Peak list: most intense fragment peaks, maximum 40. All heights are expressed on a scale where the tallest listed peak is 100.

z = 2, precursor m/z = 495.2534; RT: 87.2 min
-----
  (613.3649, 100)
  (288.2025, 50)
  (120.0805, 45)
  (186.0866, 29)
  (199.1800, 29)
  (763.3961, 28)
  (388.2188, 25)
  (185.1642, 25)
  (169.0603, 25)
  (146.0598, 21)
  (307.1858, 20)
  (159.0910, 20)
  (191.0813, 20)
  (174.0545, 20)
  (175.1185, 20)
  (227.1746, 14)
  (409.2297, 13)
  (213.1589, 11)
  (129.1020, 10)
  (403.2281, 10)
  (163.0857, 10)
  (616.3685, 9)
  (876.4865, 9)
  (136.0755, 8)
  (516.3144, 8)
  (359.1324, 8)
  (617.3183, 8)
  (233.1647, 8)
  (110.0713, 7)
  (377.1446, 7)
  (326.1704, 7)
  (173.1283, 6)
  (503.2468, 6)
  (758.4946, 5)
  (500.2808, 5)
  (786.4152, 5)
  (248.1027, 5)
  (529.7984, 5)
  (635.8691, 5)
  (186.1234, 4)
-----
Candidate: ETGWKPSGK 85% / none of these 15%
Modifications: none
Chemical formula: C44H68N12O14
Calculated mass: 988.4978 Da
Error: -5.6 ppm
Bond coverage: 2 of 8
Peak assignments: 129.1020 -> y1-H2O | 159.0910 -> immonium W | 186.1234 -> y2-H2O | 388.2188 -> y4 | 516.3144 -> y5

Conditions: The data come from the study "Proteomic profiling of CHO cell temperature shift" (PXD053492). The specimen is from Cricetulus griseus. Sample conditions: strain: CHO-K1 (monoclonal antibody producing); material: cells; medium: SFM-II; treatment: temperature shift to 31 °C. Digestion was done with trypsin. Spectra were recorded on Orbitrap Eclipse using HCD fragmentation.